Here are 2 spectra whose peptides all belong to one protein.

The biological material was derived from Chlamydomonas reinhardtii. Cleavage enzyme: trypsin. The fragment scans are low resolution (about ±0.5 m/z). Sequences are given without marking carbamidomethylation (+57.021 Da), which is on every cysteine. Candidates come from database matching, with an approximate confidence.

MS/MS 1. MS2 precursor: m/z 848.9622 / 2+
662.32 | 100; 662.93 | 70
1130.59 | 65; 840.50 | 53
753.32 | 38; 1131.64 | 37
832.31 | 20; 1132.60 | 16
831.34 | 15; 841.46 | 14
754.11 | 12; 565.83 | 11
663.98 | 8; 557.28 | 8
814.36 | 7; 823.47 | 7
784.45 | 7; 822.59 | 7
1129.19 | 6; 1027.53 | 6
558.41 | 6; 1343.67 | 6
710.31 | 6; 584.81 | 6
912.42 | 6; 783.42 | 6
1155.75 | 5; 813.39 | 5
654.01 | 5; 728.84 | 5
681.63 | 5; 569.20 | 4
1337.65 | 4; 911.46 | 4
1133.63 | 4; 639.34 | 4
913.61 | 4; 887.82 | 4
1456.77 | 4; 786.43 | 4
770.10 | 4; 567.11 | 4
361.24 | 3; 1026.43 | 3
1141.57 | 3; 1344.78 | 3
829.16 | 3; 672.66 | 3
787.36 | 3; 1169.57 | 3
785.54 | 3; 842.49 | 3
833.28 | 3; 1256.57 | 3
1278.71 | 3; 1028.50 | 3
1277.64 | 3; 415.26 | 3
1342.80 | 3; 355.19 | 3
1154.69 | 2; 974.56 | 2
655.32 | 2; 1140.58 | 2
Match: QLLSTQDAGPEPVTLK [0.99]
Peaks accounted for:
| m/z | ion |
|---|---|
| 662.93 | y13-H2O++ |
| 840.50 | y8+ |
| 841.46 | y8+ 13C |
| 557.28 | y5+ |
| 823.47 | y8-NH3+ |
| 822.59 | y8-H2O+ |
| 783.42 | y7+ |
| 911.46 | y9+ |
| 786.43 | b7+ |
| 361.24 | y3+ |
| 1026.43 | y10+ |
| 1342.80 | y13+ |
| 355.19 | b3+ |
| 1154.69 | y11+ |
| 1140.58 | b11+ |

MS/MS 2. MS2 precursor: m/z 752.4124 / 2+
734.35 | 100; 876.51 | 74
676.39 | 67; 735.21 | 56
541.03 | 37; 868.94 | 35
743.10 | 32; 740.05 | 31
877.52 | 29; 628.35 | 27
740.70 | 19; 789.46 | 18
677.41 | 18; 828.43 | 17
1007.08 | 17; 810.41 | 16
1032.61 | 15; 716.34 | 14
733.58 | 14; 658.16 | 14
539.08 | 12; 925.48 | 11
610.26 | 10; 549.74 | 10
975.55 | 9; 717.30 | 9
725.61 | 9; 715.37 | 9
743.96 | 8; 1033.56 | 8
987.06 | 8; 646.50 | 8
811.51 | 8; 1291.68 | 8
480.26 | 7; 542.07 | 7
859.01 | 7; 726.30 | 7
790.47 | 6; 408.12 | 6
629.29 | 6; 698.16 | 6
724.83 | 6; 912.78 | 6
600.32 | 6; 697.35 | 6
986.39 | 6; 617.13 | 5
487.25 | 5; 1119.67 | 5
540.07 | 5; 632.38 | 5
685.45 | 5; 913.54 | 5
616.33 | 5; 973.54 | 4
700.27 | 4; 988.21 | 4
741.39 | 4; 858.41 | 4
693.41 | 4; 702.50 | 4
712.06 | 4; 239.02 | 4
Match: VLDGSGVSLPVFASR [0.99]
Peaks accounted for:
| m/z | ion |
|---|---|
| 876.51 | y8+ |
| 676.39 | y6+ |
| 743.10 | precursor-H2O++ |
| 877.52 | y8+ 13C |
| 628.35 | b7+ |
| 789.46 | y7+ |
| 677.41 | y6+ 13C |
| 828.43 | b9+ |
| 810.41 | b9-H2O+ |
| 1032.61 | y10+ |
| 925.48 | b10+ |
| 610.26 | b7-H2O+ |
| 975.55 | y9+ |
| 715.37 | b8+ |
| 1033.56 | y10+ 13C |
| 646.50 | y13++ |
| 811.51 | b9-H2O+ 13C |
| 1291.68 | y13+ |
| 480.26 | y4+ |
| 790.47 | y7+ 13C |
| 629.29 | b7+ 13C |
| 600.32 | a7+ |
| 697.35 | b8-H2O+ |
| 1119.67 | y11+ |
| 858.41 | y8-H2O+ |

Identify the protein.
tripeptidyl-peptidase II (CHLRE_16g675350v5, A0A2K3CVF8).

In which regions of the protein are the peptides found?
QLLSTQDAGPEPVTLK (1029-1044), VLDGSGVSLPVFASR (1076-1090).

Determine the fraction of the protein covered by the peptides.
The coverage comes to 31 of 1492 residues, or 2%.